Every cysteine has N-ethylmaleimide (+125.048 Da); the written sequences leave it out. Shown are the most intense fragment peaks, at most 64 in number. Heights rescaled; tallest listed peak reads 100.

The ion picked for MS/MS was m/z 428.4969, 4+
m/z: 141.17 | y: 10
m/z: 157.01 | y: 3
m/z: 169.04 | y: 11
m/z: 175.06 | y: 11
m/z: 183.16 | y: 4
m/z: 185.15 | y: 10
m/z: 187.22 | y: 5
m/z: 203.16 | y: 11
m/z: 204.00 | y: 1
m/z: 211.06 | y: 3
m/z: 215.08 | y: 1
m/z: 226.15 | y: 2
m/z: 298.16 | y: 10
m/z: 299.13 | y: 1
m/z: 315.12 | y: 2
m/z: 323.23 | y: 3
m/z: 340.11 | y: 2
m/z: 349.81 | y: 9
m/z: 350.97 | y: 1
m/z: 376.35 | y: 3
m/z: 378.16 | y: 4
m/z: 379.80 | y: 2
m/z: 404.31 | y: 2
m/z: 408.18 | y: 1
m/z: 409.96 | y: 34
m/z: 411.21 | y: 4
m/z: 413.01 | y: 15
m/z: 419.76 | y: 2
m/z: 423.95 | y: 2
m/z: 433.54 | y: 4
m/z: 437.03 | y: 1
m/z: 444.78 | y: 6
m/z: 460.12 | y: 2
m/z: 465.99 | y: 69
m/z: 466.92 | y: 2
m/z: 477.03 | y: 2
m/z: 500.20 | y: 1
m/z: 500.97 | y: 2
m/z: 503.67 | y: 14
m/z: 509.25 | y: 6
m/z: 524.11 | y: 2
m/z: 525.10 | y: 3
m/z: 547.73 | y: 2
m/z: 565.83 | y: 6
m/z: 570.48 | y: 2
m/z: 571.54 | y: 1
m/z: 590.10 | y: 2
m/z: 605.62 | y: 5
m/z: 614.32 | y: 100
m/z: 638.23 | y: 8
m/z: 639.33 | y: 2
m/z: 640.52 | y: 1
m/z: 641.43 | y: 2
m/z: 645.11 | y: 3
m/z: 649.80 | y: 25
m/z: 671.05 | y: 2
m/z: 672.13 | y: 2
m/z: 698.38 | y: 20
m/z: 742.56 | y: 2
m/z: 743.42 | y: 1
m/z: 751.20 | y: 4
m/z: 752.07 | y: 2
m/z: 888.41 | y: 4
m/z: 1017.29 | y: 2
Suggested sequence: TTLPAPLEHINLHVR
P(correct): 99%
Modifications: none
Chemical formula: C77H127N23O21
Calculated mass: 1709.9577 Da
Precursor error: +0.5 ppm
Share of listed intensity explained: 76%
Cleavages seen: 11 of 14
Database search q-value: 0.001
Source protein: Sucrase-isomaltase, intestinal (Mgam, A0A571BF69)
Termini: one end was not made by the enzyme
Residues the ladder does not order: L12-V14
Matched peaks: 157.01 is y1-H2O | 175.06 is y1 | 185.15 is b2-H2O | 203.16 is b2 | 298.16 is b3-H2O | 376.35 is y6 2+ | 409.96 is y10 3+ | 413.01 is b4 | 444.78 is y7 2+ | 465.99 is y12 3+ | 503.67 is y13 3+ | 509.25 is y8 2+ | 524.11 is y4 | 565.83 is y9 2+ | 614.32 is y10 2+ | 638.23 is y5 | 639.33 is y5 13C | 649.80 is y11 2+ | 698.38 is y12 2+ | 751.20 is y6 | 752.07 is y6 13C | 888.41 is y7

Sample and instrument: The proteins underwent trypsin digestion. Acquisition details: instrument Orbitrap Fusion Lumos, fragmentation HCD. Expect fragment mass errors of up to 0.5 m/z.